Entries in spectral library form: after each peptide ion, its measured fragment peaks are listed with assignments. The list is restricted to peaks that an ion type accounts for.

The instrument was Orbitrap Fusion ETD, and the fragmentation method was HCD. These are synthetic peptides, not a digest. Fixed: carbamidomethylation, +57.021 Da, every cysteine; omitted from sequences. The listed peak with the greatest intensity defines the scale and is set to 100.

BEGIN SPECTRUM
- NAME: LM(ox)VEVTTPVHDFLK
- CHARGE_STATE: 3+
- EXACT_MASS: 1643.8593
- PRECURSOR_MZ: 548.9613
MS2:
[110.071, 30] "Imm-H"
[120.081, 57] "Imm-F"
[129.102, 23] "y1-H2O"
[130.086, 17] "y1-NH3"
[147.113, 29] "y1"
[197.128, 18] "b2-CH4SO"
[201.123, 32] "internal VT"
[229.118, 50] "internal VE"
[261.127, 49] "b2"
[360.195, 15] "b3"
[428.239, 52] "y7 2+"
[527.629, 22] "prec-CH4SO 3+"
[578.821, 19] "y10 2+"
[643.347, 23] "y11 2+"
[659.351, 37] "y5"
[692.877, 38] "y12 2+"
[709.373, 15] "internal PVHDFL"
[855.470, 100] "y7"
[956.517, 22] "y8"
[1057.564, 44] "y9"
[1156.634, 17] "y10"
END SPECTRUM
How sure: secure